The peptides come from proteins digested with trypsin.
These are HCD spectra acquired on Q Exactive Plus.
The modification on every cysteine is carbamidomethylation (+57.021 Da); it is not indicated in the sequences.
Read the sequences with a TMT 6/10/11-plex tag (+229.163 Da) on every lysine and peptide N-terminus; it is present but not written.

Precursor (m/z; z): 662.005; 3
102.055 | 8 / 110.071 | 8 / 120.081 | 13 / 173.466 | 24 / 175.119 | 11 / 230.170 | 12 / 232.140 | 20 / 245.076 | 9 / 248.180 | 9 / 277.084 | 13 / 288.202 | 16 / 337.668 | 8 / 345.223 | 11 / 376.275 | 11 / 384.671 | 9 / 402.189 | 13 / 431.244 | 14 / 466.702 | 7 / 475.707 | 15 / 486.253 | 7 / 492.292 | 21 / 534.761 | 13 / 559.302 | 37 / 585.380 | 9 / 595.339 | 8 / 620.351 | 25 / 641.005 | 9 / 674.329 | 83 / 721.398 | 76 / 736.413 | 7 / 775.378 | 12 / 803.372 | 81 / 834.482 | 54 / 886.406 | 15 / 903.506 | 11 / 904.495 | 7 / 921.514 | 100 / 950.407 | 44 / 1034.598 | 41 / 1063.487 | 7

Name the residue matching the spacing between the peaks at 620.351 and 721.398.
The spacing of 101.047 matches threonine (T), whose residue mass is 101.048.

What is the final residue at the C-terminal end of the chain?
R, that is, arginine.

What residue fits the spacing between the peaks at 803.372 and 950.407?
The residue mass of methionine (M) with oxidation is 147.035, which matches the gap of 147.035.

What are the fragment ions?
y1+ 175.119, y2+ 232.140, y3+ 345.223, y4+ 492.292, y5+ 620.351, y6+ 721.398, y7+ 834.482, y8+ 921.514, y9+ 1034.598, b3+ 431.244, b4+ 559.302, b5+ 674.329, b6+ 803.372, b7+ 950.407, b8+ 1063.487, y8-H2O+ 903.506, y8-NH3+ 904.495, b7-CH4SO+ 886.406, a6+ 775.378, DE internal 245.076, EM[+15.9949] internal 277.084, immonium E 102.055, immonium F 120.081, intact tag 230.170

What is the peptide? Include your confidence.
GGSQDEM[+15.9949]LSLTQFLGR - 99%

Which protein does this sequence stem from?
Metalloendopeptidase-like protein (CTHT_0036690, G0S7K9, Chaetomium thermophilum), residues 692 to 707.

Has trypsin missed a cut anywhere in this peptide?
None were missed.

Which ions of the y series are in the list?
y1, y2, y3, y4, y5, y6, y7, y8 and y9.

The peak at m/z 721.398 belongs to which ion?
m/z 721.398 represents y6+, namely the last 6 residues (TQFLGR), charge 1+.